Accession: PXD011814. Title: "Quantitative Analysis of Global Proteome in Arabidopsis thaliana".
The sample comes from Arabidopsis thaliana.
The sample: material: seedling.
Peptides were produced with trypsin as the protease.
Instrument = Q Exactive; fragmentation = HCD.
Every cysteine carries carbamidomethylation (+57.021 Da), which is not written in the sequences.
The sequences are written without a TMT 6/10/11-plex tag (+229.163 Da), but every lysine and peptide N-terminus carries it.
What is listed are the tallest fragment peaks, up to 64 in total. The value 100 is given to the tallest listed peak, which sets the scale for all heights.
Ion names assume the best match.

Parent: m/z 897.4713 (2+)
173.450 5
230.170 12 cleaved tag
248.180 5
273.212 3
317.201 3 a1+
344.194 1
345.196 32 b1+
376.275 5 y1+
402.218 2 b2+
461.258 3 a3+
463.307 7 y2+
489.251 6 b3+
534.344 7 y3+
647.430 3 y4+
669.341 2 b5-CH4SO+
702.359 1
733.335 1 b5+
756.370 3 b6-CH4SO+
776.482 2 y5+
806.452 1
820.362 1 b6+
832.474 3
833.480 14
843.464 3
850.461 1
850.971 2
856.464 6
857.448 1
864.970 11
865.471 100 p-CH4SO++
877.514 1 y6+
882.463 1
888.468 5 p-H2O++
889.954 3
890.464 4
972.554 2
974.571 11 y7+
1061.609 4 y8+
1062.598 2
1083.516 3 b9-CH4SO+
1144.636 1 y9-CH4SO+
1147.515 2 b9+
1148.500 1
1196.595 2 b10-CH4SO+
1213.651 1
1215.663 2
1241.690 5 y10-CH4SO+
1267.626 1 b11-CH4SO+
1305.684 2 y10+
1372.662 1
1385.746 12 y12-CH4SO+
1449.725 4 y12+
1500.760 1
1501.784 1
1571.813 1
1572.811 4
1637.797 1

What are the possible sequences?
#1 N(deam)GSPM(ox)SPTEIASK	99%